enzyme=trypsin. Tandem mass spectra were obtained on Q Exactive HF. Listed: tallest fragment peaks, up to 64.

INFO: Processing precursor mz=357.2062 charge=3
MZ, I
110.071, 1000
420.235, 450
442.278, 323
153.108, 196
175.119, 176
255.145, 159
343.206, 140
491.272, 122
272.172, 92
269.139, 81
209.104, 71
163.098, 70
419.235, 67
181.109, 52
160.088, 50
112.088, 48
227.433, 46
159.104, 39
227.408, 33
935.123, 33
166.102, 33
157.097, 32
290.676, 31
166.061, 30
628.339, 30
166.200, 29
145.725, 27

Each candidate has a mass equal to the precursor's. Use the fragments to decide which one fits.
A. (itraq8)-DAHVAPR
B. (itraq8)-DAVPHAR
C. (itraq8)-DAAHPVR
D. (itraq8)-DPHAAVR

The answer is A. Matches (b and y ions) = 7 for A, 3 for B, 3 for C and 2 for D.

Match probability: 99%
What each peak is:
175.119  y1
272.172  y2
343.206  y3
442.278  y4
420.235  b1
491.272  b2
628.339  b3
255.145  y2-17
181.109  int AH-28
209.104  int AH
110.071  immonium H
112.088  immonium R-17